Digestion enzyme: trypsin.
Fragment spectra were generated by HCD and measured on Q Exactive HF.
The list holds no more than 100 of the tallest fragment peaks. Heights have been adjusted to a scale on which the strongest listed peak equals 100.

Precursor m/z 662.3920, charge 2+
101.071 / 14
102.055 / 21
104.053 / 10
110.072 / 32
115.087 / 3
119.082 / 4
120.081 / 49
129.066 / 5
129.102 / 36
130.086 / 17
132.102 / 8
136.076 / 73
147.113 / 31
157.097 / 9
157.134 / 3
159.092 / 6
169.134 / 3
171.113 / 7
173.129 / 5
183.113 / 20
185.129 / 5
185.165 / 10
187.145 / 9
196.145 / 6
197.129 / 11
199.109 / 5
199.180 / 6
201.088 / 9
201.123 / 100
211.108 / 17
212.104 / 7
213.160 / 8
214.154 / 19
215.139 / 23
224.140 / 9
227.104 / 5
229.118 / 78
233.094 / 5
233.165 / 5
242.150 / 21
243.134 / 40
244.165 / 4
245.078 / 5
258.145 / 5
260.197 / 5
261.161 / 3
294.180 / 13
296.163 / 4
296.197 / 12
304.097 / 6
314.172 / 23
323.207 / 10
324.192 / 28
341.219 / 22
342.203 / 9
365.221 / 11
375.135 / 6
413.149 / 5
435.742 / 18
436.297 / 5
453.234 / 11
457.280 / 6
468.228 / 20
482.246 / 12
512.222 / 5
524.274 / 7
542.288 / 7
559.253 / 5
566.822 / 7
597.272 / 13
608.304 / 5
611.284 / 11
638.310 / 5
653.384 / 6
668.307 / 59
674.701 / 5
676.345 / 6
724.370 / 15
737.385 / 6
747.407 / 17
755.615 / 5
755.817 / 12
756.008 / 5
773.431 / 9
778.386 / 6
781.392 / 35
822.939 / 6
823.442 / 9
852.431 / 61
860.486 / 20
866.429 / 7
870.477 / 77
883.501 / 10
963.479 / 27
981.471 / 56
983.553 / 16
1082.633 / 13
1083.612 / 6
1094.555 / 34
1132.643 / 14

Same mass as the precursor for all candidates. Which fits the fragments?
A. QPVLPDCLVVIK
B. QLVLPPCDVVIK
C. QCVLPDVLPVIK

B, that is, QLVLPPCDVVIK.

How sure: almost certain
Ion assignments: a1 (101.07), y1-H2O (129.10), y1-NH3 (130.09), y1 (147.11), a2 (214.15), b2-H2O (224.14), b2 (242.15), y2 (260.20), internal-DVV (314.17), b3-H2O (323.21), b3-NH3 (324.19), b3 (341.22), internal-PPCD (413.15), y8²⁺ (435.74), b4-H2O (436.30), internal-PPCDV (512.22), internal-PPCDVV (611.28), p-H2O²⁺ (653.38), y7 (773.43), y8 (870.48), y9 (983.55), y10 (1082.63)